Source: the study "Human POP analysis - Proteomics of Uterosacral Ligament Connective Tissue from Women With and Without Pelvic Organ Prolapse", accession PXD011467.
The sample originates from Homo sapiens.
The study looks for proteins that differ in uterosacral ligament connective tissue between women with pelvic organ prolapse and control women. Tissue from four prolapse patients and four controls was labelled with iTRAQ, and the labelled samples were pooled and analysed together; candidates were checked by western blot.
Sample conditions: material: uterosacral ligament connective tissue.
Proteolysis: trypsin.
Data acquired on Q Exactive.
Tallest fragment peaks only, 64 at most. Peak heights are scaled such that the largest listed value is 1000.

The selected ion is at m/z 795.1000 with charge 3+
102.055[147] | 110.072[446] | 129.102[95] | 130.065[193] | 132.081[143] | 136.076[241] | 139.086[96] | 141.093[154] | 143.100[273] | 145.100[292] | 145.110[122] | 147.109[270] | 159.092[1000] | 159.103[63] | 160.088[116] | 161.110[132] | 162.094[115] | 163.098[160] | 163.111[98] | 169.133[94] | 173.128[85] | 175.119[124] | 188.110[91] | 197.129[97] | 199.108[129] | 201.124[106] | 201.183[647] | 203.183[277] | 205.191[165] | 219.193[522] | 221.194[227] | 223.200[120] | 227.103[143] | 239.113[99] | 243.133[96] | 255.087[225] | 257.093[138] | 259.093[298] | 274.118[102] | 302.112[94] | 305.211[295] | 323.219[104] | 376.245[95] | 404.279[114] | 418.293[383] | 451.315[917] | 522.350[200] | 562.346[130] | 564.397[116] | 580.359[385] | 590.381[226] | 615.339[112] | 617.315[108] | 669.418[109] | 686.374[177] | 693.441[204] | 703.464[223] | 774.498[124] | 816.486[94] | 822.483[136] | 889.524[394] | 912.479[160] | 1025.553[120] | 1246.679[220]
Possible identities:
* [+304.2054]-LTALADLEDWEELEK[+304.2054]: very high, 99%
Modifications: an iTRAQ 8-plex tag on the N-terminus and an iTRAQ 8-plex tag on K15
Share of listed intensity explained: 36%
Bonds covered: 10 of 14
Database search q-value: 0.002
Protein match: Vacuolar protein sorting-associated protein 16 homolog (VPS16, Q9H269)
Protein positions: 731-745
Observed mass: 2382.278 Da
Identified fragments: 159.09 [Imm-W] | 451.32 [y1] | 889.52 [b6] | 580.36 [y2] | 418.29 [b1] | 305.21 [whole tag] | 590.38 [b3] | 703.46 [b4] | 1246.68 [b9] | 693.44 [y3] | 102.06 [Imm-E] | 822.48 [y4] | 562.35 [y2-H2O] | 774.50 [b5]